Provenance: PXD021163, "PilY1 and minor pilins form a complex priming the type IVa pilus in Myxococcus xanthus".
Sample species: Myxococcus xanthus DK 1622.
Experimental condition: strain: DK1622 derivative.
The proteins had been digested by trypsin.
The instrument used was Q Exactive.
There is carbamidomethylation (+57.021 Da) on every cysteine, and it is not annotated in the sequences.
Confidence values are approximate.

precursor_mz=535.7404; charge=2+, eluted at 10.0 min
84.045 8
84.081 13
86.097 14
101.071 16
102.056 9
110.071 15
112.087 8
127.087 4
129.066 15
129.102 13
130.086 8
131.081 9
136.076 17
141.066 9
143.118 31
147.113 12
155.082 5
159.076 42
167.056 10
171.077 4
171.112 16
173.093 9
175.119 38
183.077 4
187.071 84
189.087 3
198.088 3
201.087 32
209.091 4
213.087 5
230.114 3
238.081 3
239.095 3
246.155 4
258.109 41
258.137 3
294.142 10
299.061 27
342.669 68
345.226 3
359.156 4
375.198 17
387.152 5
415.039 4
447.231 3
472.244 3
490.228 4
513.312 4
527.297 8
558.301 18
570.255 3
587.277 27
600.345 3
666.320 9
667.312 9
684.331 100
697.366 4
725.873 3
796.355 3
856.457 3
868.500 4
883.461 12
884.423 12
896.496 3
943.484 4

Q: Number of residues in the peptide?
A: Length: 10 residues.

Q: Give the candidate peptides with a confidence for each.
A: GEAEPPDAER
Match confidence: 0.99
Competing matches: none found

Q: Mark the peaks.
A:
m/z 684.331: y6
m/z 187.071: b2
m/z 342.669: y6(2+)
m/z 159.076: a2
m/z 258.109: b3
m/z 175.119: y1
m/z 201.087: internal EA
m/z 587.277: y5
m/z 375.198: y3
m/z 294.142: y5(2+)
m/z 102.056: Imm-E
m/z 666.320: y6-18
m/z 667.312: y6-17
m/z 173.093: internal EA-28
m/z 84.045: Imm-E-18
m/z 112.087: Imm-R-17
m/z 213.087: internal PD
m/z 387.152: b4
m/z 490.228: y4
m/z 183.077: internal EA-18
m/z 359.156: a4
m/z 230.114: a3
m/z 570.255: y5-17
m/z 796.355: y7-17

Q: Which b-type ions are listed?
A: b2, b3 and b4.